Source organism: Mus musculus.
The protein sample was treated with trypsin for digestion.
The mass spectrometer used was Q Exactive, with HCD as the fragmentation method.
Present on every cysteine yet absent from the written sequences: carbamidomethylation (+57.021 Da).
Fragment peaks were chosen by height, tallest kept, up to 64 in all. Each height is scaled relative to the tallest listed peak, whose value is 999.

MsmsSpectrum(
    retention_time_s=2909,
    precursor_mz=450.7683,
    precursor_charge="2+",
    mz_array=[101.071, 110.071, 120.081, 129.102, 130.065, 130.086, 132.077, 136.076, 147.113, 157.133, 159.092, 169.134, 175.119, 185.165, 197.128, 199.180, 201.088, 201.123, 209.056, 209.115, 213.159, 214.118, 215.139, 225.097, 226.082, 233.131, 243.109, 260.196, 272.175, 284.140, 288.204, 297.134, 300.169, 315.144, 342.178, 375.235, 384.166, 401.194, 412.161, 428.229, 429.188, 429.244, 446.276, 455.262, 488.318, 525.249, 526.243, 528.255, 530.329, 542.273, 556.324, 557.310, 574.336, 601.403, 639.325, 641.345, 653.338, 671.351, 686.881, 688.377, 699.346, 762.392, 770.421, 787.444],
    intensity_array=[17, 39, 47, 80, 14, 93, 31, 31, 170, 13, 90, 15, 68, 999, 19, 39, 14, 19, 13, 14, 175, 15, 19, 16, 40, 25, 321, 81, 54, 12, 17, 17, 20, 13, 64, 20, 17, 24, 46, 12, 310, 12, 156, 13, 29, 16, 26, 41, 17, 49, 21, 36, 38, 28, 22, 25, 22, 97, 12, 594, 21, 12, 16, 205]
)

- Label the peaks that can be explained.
  101.071 imm Q
129.102 y1-H2O
130.086 y1-NH3
147.113 y1
159.092 imm W
185.165 a2
213.159 b2
214.118 internal VN
243.109 internal NQ
260.196 y2
272.175 internal WI-CO
300.169 internal WI
315.144 internal QW
342.178 internal VNQ
428.229 internal QWI
429.188 internal NQW
429.244 y3-NH3
446.276 y3
455.262 b4
528.255 internal VNQW
542.273 internal NQWI
556.324 y4-H2O
557.310 y4-NH3
574.336 y4
641.345 b5
671.351 y5-NH3
688.377 y5
770.421 y6-NH3
787.444 y6

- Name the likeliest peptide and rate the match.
  LVNQWIK - confident

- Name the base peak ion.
  You are looking at a2 at m/z 185.165, which corresponds to the first 2 residues (LV), charge 1+, minus CO.